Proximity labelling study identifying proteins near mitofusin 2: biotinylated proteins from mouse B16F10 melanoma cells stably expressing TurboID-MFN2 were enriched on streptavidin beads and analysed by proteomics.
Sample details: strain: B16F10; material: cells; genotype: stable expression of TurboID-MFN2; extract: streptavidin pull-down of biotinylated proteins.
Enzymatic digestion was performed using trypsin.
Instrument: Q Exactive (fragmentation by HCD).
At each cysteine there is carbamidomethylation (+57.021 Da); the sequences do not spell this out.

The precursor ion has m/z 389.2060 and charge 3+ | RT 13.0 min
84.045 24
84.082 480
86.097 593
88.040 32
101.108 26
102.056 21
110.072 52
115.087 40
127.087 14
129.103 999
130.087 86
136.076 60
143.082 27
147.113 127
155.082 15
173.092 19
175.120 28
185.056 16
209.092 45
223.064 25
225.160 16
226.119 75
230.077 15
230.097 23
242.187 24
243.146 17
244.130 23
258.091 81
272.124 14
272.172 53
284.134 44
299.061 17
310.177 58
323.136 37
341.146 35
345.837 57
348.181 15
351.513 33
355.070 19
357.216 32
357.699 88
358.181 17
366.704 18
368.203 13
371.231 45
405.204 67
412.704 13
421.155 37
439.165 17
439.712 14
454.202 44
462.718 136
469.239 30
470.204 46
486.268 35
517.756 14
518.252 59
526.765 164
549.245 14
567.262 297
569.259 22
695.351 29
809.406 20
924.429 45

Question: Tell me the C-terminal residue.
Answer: Lysine, written K.

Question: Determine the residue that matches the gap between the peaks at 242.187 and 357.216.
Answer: The observed gap, 115.029, agrees with the residue mass of aspartate (D), 115.027.

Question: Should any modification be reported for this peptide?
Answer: No.

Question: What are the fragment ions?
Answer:
ion	m/z
y(1)-H2O	129.103
immonium L/I	86.097
immonium K-NH3	84.082
y(4)	567.262
y(8)++	526.765
y(7)++	462.718
y(1)	147.113
y(1)-NH3	130.087
PC internal	258.091
y(6)++	405.204
immonium Y	136.076
y(8)-NH3++	518.252
y(2)	310.177
y(3)	470.204
y(7)	924.429
y(4)++	284.134
y(7)-NH3++	454.202
PCY internal	421.155
KDNK internal	486.268
y(8)+++	351.513
immonium D	88.040
b(3)	357.216
y(5)	695.351
immonium K	101.108
b(2)	242.187
KD internal	244.130
PC-CO internal	230.097
y(6)	809.406
NK internal	243.146
b(2)-NH3	225.160
DN internal	230.077
y(5)++	348.181
y(8)-H2O++	517.756

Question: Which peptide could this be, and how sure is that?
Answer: LKDNKPCYK [99%]